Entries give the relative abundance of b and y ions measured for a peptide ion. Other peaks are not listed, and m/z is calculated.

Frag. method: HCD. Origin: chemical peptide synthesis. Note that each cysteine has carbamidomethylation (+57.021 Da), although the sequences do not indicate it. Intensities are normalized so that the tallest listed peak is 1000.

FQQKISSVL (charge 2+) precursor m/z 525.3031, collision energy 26
132.1019  876 (y1)
231.1703  327 (y2)
276.1343  1000 (b2)
318.2024  41 (y3)
323.1896  4 (b5^2+)
366.7056  32 (b6^2+)
404.1928  185 (b3)
410.2216  230 (b7^2+)
451.7689  160 (y8^2+)
459.7558  234 (b8^2+)
518.3184  37 (y5)
532.2878  81 (b4)
645.3719  191 (b5)
646.4134  224 (y6)
732.4039  148 (b6)
774.4720  788 (y7)
819.4359  509 (b7)
902.5306  46 (y8)
918.5043  356 (b8)

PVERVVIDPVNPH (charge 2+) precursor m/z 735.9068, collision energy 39
156.0768  939 (y1)
197.1284  66 (b2)
253.1295  771 (y2)
326.1711  22 (b3)
340.7081  38 (b6^2+)
367.1725  27 (y3)
397.2502  10 (b7^2+)
454.7636  115 (b8^2+)
466.2408  25 (y4)
482.2722  83 (b4)
503.2900  25 (b9^2+)
563.2936  50 (y5)
581.3406  30 (b5)
680.4090  90 (b6)
793.4930  84 (b7)
908.5200  1000 (b8)
1005.5728  25 (b9)
1104.6411  30 (b10)
1218.6841  130 (b11)

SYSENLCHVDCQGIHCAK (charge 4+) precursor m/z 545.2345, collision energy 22
251.1026  110 (b2)
338.1347  8 (b3)
343.1761  2 (y6^2+)
378.1806  3 (y3)
442.2010  2 (y11^3+)
487.2208  14 (y8^2+)
495.5446  6 (y12^3+)
515.2395  19 (y4)
533.2393  10 (y13^3+)
545.7347  101 (b9^2+)
571.2535  33 (y14^3+)
594.2684  9 (y10^2+)
614.2678  54 (y15^3+)
643.2784  1000 (y16^3+)
662.7979  17 (y11^2+)
685.3450  13 (y6)
697.6329  25 (y17^3+)
742.8132  24 (y12^2+)
799.3552  11 (y13^2+)
856.3767  38 (y14^2+)

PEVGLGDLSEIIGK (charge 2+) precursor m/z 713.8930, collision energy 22
147.1128  104 (y1)
204.1343  517 (y2)
227.1026  949 (b2)
317.2183  227 (y3)
326.1711  721 (b3)
383.1925  200 (b4)
430.3024  114 (y4)
496.2766  533 (b5)
553.2980  84 (b6)
559.3450  56 (y5)
600.8453  285 (y12^2+)
646.3770  145 (y6)
665.3666  79 (y13^2+)
668.3250  157 (b7)
759.4611  225 (y7)
781.4091  96 (b8)
874.4880  189 (y8)
931.5095  1000 (y9)
997.4836  85 (b10)
1044.5935  182 (y10)
1101.6150  709 (y11)
1110.5677  175 (b11)
1200.6835  690 (y12)
1223.6519  245 (b12)
1280.6732  49 (b13)
1329.7261  74 (y13)

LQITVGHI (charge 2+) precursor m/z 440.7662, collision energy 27
132.1019  15 (y1)
242.1499  810 (b2)
263.6528  38 (y5^2+)
269.1608  191 (y2)
320.1949  11 (y6^2+)
326.1823  315 (y3)
355.2340  45 (b3)
375.2189  216 (b7^2+)
384.2242  39 (y7^2+)
425.2507  192 (y4)
456.2816  8 (b4)
526.2984  523 (y5)
639.3824  1000 (y6)
749.4304  26 (b7)
767.4410  93 (y7)

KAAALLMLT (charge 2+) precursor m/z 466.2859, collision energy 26
120.0655  362 (y1)
200.1394  12 (b2)
233.1496  236 (y2)
271.1765  17 (b3)
284.6945  7 (b6^2+)
342.2136  19 (b4)
350.2147  51 (b7^2+)
364.1901  21 (y3)
406.7568  18 (b8^2+)
455.2976  65 (b5)
477.2741  11 (y4)
568.3817  343 (b6)
699.4222  1000 (b7)
812.5063  360 (b8)

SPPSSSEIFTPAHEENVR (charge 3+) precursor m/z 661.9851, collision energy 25
175.1190  10 (y1)
185.0921  196 (b2)
282.1448  21 (b3)
369.1768  11 (b4)
392.1908  19 (y6^2+)
456.2089  5 (b5)
476.2358  61 (y8^2+)
517.2729  6 (y4)
526.7596  36 (y9^2+)
600.2938  17 (y10^2+)
646.3155  18 (y5)
656.8359  22 (y11^2+)
721.3572  20 (y12^2+)
764.8732  56 (y13^2+)
783.3744  23 (y6)
785.3676  13 (b8)
808.3892  60 (y14^2+)
851.9052  112 (y15^2+)
854.4115  15 (y7)
900.4316  1000 (y16^2+)
951.4643  117 (y8)
1052.5120  41 (y9)
1199.5803  44 (y10)
1312.6644  15 (y11)

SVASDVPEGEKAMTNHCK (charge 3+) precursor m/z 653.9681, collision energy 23
187.1077  235 (b2)
258.1448  60 (b3)
345.1768  20 (b4)
460.2038  7 (b5)
559.2722  25 (b6)
588.2684  7 (y10^2+)
701.3161  191 (y12^2+)
750.8503  81 (y13^2+)
808.3638  105 (y14^2+)
851.8798  272 (y15^2+)
887.3984  1000 (y16^2+)

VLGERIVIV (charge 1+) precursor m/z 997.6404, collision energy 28
399.2238  133 (b4)
555.3250  554 (b5)
599.4239  513 (y5)
668.4090  126 (b6)
767.4774  269 (b7)
880.5615  776 (b8)
898.5720  1000 (y8)